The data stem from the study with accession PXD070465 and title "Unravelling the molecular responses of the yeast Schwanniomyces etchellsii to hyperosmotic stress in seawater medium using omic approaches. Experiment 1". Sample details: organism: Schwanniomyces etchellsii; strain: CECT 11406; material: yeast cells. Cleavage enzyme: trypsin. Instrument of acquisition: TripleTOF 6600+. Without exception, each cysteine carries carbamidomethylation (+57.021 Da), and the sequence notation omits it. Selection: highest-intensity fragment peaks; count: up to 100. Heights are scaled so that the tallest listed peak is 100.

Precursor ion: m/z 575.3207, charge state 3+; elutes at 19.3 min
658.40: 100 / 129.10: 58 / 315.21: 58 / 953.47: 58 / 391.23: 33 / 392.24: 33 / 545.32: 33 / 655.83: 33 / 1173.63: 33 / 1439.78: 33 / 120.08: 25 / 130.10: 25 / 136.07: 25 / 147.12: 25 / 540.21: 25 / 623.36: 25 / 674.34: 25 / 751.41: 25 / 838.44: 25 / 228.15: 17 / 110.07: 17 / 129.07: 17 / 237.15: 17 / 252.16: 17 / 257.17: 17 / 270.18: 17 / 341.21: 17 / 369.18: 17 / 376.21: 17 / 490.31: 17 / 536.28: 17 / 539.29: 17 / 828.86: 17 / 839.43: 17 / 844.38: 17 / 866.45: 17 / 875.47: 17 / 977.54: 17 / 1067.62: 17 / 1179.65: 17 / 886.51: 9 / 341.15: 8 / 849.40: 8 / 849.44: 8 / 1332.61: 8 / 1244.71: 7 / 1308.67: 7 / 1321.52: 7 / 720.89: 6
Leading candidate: RIFQILDSEAHVPAK
Match confidence: very strong, 99%
Lower-ranked matches: nothing close
Precursor error: -0.8 ppm | Intensity explained: 43% | Bonds covered: 8 of 14 | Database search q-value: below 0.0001 | Neutral mass: 1722.940 Da
Assignments: y3 at 315.21; y7 at 751.41; y7 2+ at 376.21; y8 at 838.44; y9 at 953.47; y11 at 1179.65; b4 at 545.32; b5 at 658.40; b7 at 886.51; b10 at 1173.63; b11 2+ at 655.83; y1-H2O at 129.10; immonium H at 110.07